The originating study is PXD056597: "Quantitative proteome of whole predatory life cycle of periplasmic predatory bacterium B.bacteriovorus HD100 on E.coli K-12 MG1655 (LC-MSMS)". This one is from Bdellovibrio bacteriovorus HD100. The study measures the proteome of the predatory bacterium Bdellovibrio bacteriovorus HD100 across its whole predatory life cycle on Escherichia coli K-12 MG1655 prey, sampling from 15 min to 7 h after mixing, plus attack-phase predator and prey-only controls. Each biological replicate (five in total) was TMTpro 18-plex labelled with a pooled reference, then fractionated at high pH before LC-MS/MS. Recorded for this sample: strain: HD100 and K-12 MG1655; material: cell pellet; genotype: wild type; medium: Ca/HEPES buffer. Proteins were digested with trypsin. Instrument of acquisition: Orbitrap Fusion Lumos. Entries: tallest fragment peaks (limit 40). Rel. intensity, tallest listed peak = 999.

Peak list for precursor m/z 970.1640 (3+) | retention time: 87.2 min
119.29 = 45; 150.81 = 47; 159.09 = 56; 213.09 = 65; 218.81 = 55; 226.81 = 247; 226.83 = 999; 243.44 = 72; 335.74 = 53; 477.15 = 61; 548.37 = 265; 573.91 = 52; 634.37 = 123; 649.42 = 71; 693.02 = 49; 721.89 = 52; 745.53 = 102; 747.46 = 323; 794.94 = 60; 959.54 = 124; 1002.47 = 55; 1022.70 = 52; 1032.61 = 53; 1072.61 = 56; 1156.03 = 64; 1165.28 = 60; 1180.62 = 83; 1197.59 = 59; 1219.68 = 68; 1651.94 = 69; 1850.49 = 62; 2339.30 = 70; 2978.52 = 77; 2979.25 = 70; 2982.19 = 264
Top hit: [TMTpro]-TVELPDLFIGEM[Oxidation]DYDSNTPK[TMTpro] (confidence 90%)
PTMs: a TMTpro tag on the N-terminus, oxidation on M12 and a TMTpro tag on K20; Molecular formula: C117[13C]14H204N24[15N]4O43S; Theoretical neutral mass: 2907.4709 Da; Mass error: -0.2 ppm; Bonds covered: 7 of 19; Source protein: Protein-arginine deiminase C-terminal domain-containing protein (Bd1936, Q6MLS0); Location: 460-479; Residues whose order the peaks leave open: T1-E3, P5-D6, I9-N17, P19-K20
Assignments:
119.29 = 45 (?); 150.81 = 47 (?); 159.09 = 56 (?); 213.09 = 65 (?); 218.81 = 55 (?); 226.81 = 247 (?); 226.83 = 999 (?); 243.44 = 72 (?); 335.74 = 53 (?); 477.15 = 61 (?); 548.37 = 265 (y2); 573.91 = 52 (?); 634.37 = 123 (b3); 649.42 = 71 (y3); 693.02 = 49 (?); 721.89 = 52 (?); 745.53 = 102 (?); 747.46 = 323 (b4); 794.94 = 60 (?); 959.54 = 124 (b6); 1002.47 = 55 (?); 1022.70 = 52 (?); 1032.61 = 53 (?); 1072.61 = 56 (b7); 1156.03 = 64 (?); 1165.28 = 60 (?); 1180.62 = 83 (?); 1197.59 = 59 (?); 1219.68 = 68 (b8); 1651.94 = 69 (?); 1850.49 = 62 (?); 2339.30 = 70 (?); 2978.52 = 77 (?); 2979.25 = 70 (?); 2982.19 = 264 (?)